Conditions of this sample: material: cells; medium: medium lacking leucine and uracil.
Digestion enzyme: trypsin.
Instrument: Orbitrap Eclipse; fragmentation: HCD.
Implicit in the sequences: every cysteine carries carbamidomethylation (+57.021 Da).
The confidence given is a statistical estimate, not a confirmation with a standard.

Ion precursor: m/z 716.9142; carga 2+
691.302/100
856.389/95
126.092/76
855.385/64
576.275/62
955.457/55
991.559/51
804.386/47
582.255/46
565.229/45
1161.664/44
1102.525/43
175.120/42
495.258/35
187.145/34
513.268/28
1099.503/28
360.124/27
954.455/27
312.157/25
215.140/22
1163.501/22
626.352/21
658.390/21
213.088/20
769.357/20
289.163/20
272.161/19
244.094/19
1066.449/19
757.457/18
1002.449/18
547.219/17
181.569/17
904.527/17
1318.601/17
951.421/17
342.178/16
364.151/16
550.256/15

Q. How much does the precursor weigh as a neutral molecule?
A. Neutral mass: 1431.814 Da; formula: (m/z − 1.00728) × 2.

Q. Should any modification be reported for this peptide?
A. Yes, this peptide carries acetylation on K2 and acetylation on K3.

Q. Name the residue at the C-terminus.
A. That is arginine (R).

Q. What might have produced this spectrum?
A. TK(ac)K(ac)SFVSSPIVR (secure, 98%)

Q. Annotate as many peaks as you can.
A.
126.092: immonium K(ac)-NH3
175.120: y1+
272.161: b2+
658.390: y6+
757.457: y7+
904.527: y8+
991.559: y9+
1161.664: y10+

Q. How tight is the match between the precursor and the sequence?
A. We calculate m/z 716.9116, so the error is +3.7 ppm.